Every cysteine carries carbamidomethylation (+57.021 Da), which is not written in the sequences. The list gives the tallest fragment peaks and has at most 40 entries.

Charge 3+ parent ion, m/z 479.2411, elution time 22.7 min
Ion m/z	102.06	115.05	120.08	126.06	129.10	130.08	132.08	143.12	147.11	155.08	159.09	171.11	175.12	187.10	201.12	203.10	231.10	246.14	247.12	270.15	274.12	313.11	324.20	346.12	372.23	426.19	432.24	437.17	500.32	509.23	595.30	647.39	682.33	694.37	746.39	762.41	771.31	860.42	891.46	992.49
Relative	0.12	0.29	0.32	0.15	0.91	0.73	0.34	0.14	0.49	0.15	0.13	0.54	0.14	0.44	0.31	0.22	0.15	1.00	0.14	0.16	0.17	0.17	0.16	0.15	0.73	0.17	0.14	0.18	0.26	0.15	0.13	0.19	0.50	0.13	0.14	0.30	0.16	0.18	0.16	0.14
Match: QSDLTEDFKGPAK
Probability: 99%
Modifications: none; Molecular formula: C62H98N16O23; Calculated monoisotopic mass: 1434.6991 Da; Precursor mass error: +1.7 ppm; Bonds covered: 6 of 12; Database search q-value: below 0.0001; Protein: Glycine--tRNA ligase beta subunit (glyS, Q04JM8); Position in protein: 64-76; Measured neutral mass: 1434.701 Da; Order taken from the database: Q1-T5, G10-A12
Fragment ions: E immonium = 102.06; F immonium = 120.08; y1+ = 147.11; y2-NH3+ = 201.12; b3-H2O+ = 313.11; y6++ = 324.20; internal TED = 346.12; y4+ = 372.23; b4-H2O+ = 426.19; y5+ = 500.32; y6+ = 647.39; y7+ = 762.41; b7-H2O+ = 771.31; y8+ = 891.46

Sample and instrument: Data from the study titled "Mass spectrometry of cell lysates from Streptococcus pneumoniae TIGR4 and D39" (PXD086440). The study's record names Streptococcus pneumoniae TIGR4 and Streptococcus pneumoniae D39. Filtered lysates separated on Superdex 75 SEC; fractions 4-5 concentrated (10 kDa cutoff), run on 12% SDS-PAGE, Coomassie-stained bands excised and trypsin-digested; LC-MS/MS on Q Exactive HF. Sample details: strain: TIGR4; genotype: wild type; material: cell lysate; extract: size-exclusion fractions 4-5, >10 kDa, SDS-PAGE band. Enzyme: trypsin. Acquired on Q Exactive HF.